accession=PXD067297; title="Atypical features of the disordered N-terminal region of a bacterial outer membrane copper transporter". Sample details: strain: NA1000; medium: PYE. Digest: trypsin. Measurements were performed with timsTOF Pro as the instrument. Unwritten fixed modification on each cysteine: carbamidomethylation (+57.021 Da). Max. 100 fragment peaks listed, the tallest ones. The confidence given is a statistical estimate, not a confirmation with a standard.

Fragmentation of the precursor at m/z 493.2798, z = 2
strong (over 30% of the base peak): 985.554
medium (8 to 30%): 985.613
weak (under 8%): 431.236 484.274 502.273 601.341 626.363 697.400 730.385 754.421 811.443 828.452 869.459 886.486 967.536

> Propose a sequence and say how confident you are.
VREVAAAGGR (near certain)

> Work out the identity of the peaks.
  431.236 y5
  484.274 prec-H2O++
  502.273 y6
  601.341 y7
  626.363 b6
  697.400 b7
  730.385 y8
  754.421 b8
  811.443 b9
  869.459 y9-NH3
  886.486 y9
  985.554 prec

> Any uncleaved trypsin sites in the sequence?
Cleavage did not occur after R2; the total is 1.

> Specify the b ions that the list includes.
b6, b7, b8 and b9.

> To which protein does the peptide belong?
Small ribosomal subunit protein uS2 (rpsB, B8GWS3), residues 59 to 68.

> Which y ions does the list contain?
y5, y6, y7, y8 and y9.